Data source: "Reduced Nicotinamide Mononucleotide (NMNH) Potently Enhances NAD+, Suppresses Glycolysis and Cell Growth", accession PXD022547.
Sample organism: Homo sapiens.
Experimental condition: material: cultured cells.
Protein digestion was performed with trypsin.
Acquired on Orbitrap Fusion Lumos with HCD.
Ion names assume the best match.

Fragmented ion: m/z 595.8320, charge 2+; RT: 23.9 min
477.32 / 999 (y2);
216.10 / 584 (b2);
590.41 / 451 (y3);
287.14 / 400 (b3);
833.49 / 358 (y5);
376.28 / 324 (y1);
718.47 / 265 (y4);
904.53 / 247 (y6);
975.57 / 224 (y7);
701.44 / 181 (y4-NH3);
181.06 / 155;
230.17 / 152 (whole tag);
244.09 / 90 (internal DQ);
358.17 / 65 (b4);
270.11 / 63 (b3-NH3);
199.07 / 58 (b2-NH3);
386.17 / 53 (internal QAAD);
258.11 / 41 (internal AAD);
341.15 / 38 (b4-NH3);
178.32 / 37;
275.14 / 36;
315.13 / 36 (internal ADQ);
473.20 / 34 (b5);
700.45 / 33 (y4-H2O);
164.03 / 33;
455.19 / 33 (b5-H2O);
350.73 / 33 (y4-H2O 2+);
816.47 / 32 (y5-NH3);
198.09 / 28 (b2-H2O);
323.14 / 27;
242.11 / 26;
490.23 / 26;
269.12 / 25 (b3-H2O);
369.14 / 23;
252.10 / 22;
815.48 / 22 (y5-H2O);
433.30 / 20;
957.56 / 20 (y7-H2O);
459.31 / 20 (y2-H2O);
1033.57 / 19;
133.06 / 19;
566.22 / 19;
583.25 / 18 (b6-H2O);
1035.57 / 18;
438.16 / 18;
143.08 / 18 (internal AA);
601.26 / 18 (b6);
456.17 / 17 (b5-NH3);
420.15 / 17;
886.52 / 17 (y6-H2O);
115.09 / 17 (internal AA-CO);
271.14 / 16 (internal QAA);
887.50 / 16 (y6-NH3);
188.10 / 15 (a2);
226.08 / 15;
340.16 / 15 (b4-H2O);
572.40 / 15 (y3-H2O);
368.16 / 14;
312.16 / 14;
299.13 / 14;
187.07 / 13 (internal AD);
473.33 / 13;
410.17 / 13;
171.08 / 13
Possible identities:
* SQAADQITK[+229.1629] (0.99)
Theoretical neutral mass: 1189.6506 Da; Mass error: -0.9 ppm; Bonds covered: 7 of 8; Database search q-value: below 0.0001; From protein: Succinate--CoA ligase [GDP-forming] subunit beta, mitochondrial (SUCLG2, Q96I99); Protein positions: 219-227; Protein's organism: Homo sapiens